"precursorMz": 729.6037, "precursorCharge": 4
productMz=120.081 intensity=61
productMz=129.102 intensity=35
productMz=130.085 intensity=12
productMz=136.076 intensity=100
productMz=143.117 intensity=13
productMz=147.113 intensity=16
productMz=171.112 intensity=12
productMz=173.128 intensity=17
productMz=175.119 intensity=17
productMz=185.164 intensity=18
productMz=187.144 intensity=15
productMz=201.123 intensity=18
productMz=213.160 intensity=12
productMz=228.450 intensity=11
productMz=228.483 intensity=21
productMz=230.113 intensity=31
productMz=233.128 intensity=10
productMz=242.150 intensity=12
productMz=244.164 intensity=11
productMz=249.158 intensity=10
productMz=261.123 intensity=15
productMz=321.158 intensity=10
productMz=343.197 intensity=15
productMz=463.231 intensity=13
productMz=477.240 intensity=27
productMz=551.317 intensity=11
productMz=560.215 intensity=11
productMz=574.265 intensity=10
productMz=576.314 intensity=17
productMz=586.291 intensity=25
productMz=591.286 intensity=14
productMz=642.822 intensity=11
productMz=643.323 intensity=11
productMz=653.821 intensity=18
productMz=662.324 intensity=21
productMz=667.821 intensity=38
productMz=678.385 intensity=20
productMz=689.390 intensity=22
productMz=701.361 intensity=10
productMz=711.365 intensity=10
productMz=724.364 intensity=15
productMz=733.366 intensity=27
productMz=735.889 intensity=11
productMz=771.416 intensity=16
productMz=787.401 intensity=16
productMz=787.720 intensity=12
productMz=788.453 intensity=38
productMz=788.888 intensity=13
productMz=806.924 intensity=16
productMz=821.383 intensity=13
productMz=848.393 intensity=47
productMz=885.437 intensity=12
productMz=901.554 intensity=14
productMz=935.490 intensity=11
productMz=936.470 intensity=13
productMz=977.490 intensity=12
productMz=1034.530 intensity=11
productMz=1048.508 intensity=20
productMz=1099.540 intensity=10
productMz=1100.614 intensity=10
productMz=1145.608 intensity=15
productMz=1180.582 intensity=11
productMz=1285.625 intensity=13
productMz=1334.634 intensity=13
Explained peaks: 147.113 -> y1 | 321.158 -> y3 | 463.231 -> y5 | 591.286 -> y6 | 662.324 -> y7 | 733.366 -> y8 | 848.393 -> y9 | 1048.508 -> y11 | 477.240 -> b9(2+) | 586.291 -> b11(2+) | 1334.634 -> b12 | 667.821 -> b12(2+) | 724.364 -> b13(2+) | 129.102 -> y1-H2O | 130.085 -> y1-NH3 | 201.123 -> y2-NH3 | 574.265 -> y6-NH3 | 187.144 -> a2 | 242.150 -> internal IQ | 120.081 -> F immonium | 136.076 -> Y immonium
Ranking:
1) TIDHVKGDSFAYIQYESLDAAQAACAK (90%)
Formula: C128H195N33O43S
Cleavages seen: 12 of 26
Protein: Putative RNA-binding protein 15B (RBM15B, Q8NDT2)
Species: Homo sapiens
Observed mass: 2914.386 Da
Residues the ladder does not order: T1-S9, F10-A11, Q14-E16, S17-L18, C25-A26

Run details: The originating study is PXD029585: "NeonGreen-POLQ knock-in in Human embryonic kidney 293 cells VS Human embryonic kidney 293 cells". Sample organism: Homo sapiens. Conditions of this sample: strain: HEK-293T; material: nuclear extract; extract: mNeonGreen-Trap immunoprecipitation. Peptides were produced with trypsin as the protease. Instrument: Orbitrap Exploris 480; fragmentation: HCD.